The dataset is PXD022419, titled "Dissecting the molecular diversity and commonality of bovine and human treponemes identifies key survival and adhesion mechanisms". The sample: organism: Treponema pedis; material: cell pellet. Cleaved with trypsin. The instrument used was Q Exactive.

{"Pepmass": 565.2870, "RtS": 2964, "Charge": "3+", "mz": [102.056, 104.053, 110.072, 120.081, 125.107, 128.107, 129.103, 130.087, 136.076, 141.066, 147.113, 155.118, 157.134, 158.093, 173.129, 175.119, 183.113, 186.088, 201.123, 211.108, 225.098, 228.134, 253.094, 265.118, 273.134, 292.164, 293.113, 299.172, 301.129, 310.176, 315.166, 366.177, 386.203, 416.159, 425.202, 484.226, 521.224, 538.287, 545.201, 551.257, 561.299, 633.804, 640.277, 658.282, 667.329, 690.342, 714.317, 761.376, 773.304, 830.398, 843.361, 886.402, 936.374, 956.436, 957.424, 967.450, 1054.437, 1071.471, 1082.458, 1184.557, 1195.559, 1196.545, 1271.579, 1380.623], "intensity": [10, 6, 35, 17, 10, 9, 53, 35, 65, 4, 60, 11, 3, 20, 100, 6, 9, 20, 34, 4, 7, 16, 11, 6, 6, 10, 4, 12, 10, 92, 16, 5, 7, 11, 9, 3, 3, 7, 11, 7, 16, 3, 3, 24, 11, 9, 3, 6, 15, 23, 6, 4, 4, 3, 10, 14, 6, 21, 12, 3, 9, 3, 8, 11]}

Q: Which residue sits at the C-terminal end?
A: K, lysine.

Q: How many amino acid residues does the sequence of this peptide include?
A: Residues: 14.

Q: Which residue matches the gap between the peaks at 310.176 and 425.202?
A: Gap of 115.026 observed, consistent with residue mass 115.027 for aspartate (D).

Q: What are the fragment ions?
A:
173.129 → a2
310.176 → y2
136.076 → immonium Y
147.113 → y1
129.103 → y1-H2O
130.087 → y1-NH3
110.072 → immonium H
201.123 → b2
830.398 → y6
158.093 → internal NA-CO
186.088 → internal NA
315.166 → internal SIN
228.134 → internal IN
967.450 → y7
299.172 → internal INA
667.329 → y5
545.201 → internal DHYE
253.094 → internal DH
416.159 → internal DHY
102.056 → immonium E
292.164 → y2-H2O
301.129 → internal HY
1195.559 → y9
183.113 → b2-H2O
425.202 → y3
225.098 → internal DH-CO
386.203 → internal SINA
538.287 → y4
273.134 → internal HY-CO
265.118 → internal YE-CO
366.177 → internal LDH
293.113 → internal YE
484.226 → y7++
633.804 → y10++
521.224 → internal YELD

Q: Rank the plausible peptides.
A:
  LSINALDHYELDYK, 98%

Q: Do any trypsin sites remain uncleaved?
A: Missed cleavages: none.

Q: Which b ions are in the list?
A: b2.